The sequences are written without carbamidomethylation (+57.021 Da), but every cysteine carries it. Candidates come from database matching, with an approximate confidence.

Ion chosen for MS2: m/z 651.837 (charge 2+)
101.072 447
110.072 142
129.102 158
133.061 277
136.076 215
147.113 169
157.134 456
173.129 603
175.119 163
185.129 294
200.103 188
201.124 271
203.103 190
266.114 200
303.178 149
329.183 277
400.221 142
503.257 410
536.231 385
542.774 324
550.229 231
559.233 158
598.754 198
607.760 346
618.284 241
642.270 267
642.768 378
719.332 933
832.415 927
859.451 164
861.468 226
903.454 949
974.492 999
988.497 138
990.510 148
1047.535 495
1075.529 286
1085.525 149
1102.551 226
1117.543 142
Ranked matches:
1. SLQAAITDAEQR (prob. 0.99)
Formula: C53H91N17O21
Intensity explained: 62%
Backbone bonds with an ion: 9 of 11
Taxon: Homo sapiens
Precursor neutral mass: 1301.659 Da
Residues whose order the peaks leave open: S1-L2, A9-E10
Assigned peaks:
101.072: immonium Q
157.134: int(AI-28)
173.129: a2
175.119: y1
185.129: int(AI)
200.103: int(QA)
201.124: b2
303.178: y2
329.183: b3
400.221: b4
503.257: y4
542.774: y10-18^2
618.284: y5
719.332: y6
832.415: y7
903.454: y8
974.492: y9
1085.525: y10-17
1102.551: y10

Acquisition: Species sampled: Homo sapiens. The study compares the metaproteome (human and bacterial proteins) of chewing-stimulated saliva from patients with periodontitis, patients with dental caries and orally healthy individuals, with 10 subjects per group. Each saliva sample was analysed once by shotgun proteomics. The sample: material: stimulated saliva; extract: LysC and trypsin digest; method: nano-LC C18 reversed phase, Q Exactive HF, top12 DDA HCD. The method of fragmentation was HCD.